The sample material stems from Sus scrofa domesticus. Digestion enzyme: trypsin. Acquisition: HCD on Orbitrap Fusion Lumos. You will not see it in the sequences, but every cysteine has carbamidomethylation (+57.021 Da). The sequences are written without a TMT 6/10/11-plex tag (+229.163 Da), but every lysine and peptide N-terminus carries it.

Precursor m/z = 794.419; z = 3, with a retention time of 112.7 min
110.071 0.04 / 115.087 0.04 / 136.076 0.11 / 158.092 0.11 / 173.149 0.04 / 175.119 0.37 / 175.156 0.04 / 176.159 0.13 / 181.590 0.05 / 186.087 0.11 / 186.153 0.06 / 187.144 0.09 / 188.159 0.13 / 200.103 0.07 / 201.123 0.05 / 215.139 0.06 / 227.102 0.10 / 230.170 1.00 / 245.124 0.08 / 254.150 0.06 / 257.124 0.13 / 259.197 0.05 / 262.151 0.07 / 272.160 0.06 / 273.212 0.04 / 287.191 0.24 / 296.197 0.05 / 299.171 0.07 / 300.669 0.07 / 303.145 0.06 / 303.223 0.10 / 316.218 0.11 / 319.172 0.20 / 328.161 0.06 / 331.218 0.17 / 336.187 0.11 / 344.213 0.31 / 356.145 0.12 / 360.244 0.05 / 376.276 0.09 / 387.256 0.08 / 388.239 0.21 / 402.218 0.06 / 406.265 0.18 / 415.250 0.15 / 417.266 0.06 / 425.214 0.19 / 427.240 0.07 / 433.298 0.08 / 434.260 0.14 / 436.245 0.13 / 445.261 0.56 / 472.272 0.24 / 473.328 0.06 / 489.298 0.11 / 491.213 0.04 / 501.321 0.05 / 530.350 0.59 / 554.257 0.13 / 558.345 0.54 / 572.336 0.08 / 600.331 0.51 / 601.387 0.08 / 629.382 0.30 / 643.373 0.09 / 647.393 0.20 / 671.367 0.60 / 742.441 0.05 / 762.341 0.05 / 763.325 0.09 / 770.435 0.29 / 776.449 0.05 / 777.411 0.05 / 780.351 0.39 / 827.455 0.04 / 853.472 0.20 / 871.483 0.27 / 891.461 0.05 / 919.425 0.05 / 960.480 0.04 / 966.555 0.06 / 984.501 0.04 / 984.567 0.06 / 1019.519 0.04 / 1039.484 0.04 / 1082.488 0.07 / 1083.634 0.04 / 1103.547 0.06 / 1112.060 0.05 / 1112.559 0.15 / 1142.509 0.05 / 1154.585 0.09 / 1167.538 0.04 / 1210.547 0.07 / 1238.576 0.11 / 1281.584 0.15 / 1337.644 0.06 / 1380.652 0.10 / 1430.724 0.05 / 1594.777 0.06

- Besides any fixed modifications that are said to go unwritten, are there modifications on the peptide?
  The answer is no.

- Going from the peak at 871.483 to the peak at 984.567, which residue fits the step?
  The match is leucine or isoleucine (L/I): gap 113.084, residue mass 113.084.

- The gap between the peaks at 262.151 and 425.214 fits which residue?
  Measured gap 163.063 versus residue mass 163.063: a match to tyrosine (Y).

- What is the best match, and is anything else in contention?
  1. NAGQAVTIVAQYRPEEYSR (99%)

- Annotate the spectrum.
  175.119 is y1; 262.151 is y2; 425.214 is y3; 554.257 is y4; 780.351 is y6; 891.461 is y15++; 1019.519 is y18++; 344.213 is b1; 415.250 is b2; 472.272 is b3; 600.331 is b4; 671.367 is b5; 770.435 is b6; 871.483 is b7; 984.567 is b8; 1083.634 is b9; 158.092 is y1-NH3; 245.124 is y2-NH3; 762.341 is y6-H2O; 763.325 is y6-NH3; 919.425 is y7-NH3; 1082.488 is y8-NH3; 1210.547 is y9-NH3; 1281.584 is y10-NH3; 1380.652 is y11-NH3; 1594.777 is y13-NH3; 853.472 is b7-H2O; 966.555 is b8-H2O; 316.218 is a1; 387.256 is a2; 572.336 is a4; 643.373 is a5; 742.441 is a6; 254.150 is internal AVT-H2O; 257.124 is internal AGQ; 272.160 is internal AVT; 299.171 is internal QAV; 328.161 is internal AGQA; 356.145 is internal PEE; 136.076 is immonium Y; 230.170 is intact tag

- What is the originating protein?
  Disks large homolog 1 (DLG1, A0A0B8RT03), residues 534 to 552.

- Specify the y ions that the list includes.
  y1, y2, y3, y4, y6, y15 and y18.

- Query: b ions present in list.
  b1, b2, b3, b4, b5, b6, b7, b8 and b9.

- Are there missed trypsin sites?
  None were missed.